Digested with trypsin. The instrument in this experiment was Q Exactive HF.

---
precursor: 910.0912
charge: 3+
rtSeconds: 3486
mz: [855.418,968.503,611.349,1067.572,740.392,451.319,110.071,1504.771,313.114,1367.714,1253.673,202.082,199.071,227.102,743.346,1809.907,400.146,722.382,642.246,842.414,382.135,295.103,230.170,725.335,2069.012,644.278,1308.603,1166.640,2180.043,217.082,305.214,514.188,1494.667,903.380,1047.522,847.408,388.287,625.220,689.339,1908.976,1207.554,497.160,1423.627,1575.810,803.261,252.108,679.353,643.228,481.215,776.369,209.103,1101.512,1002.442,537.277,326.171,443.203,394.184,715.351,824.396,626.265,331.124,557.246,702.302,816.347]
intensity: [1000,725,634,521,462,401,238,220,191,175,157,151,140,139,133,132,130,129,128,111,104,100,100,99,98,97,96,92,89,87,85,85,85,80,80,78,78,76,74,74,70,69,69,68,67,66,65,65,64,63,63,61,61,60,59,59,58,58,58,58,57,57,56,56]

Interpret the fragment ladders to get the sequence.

The neutral mass is 2727.252 Da for the 3+ precursor at m/z 910.0912.

Beginning at water plus a proton (19.018), read the y ions from the C-terminus:
y1 451.319: +432.301 = K(+304.21)
y2 611.349: +160.030 = C(+57.02)
y3 740.392: +129.043 = E
y4 855.418: +115.026 = D
y5 968.503: +113.085 = L/I
y6 1067.572: +99.069 = V
y7 1166.640: +99.068 = V
y8 1253.673: +87.033 = S
y9 1367.714: +114.041 = N
y10 1504.771: +137.057 = H
y11 1575.810: +71.039 = A
y13 1809.907: +234.097 = a gap consistent with A + Y, or F + S, or H + P
y14 1908.976: +99.069 = V
y15 2069.012: +160.036 = C(+57.02)
Interval from the last y ion to the full peptide (MH+): 659.25 = a gap, not read here

Start at 1.007 (a proton) and follow the b series from the N-terminus:
b2 217.082: +216.075 = a gap consistent with D + T, or E + S
b3 331.124: +114.042 = N

Across the two ladders, b 331.124 to the complement of y 2069.012: 329.13 = a gap, not read here

Partial sequence: [216.075]N[329.13]C(+57.02)V[234.097]AHNSVVLDEC(+57.02)K(+304.21). Any L could be I.

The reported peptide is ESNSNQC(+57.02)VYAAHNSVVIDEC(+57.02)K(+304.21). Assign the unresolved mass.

ES weighs 216.075, for the gap of 216.075.
SNQ weighs 329.134, for the gap of 329.13.
YA weighs 234.100, for the gap of 234.097.
Total: 2727.255 Da calculated, 2727.252 Da from the precursor.

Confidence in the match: secure
Peak assignments:
ion	m/z
y1	451.319
y2	611.349
y3	740.392
y4	855.418
y5	968.503
y6	1067.572
y7	1166.640
y8	1253.673
y9	1367.714
y10	1504.771
y11	1575.810
y13	1809.907
y14	1908.976
y15	2069.012
b2	217.082
b3	331.124
y3-H2O	722.382
y16-NH3	2180.043
b2-H2O	199.071
b3-H2O	313.114
b4-H2O	400.146
b5-H2O	514.188
b6-H2O	642.246
b6-NH3	643.228
b7-NH3	803.261
int. SN	202.082
int. AH	209.103
int. HN	252.108
int. AAHN	394.184
int. YAAH	443.203
immonium H	110.071
whole tag	305.214